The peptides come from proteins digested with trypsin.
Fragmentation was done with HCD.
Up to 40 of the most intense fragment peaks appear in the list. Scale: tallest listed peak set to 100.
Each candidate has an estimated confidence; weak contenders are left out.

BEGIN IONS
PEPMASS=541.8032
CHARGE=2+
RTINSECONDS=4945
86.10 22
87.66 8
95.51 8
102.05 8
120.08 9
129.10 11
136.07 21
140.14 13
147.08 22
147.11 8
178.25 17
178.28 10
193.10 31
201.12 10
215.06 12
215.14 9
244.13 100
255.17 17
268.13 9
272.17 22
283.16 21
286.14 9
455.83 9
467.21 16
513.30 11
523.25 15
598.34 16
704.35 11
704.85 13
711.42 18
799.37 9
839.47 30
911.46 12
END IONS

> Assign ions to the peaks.
y1 +Q 147.08 | y2 +P 244.13 | b2 +TI 215.14 | b5 +VHF 598.34 | b6 +L 711.42 | b7 +Q 839.47 | imm L/I 86.10 | imm F 120.08

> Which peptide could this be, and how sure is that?
TIVHFLQPQ - 99%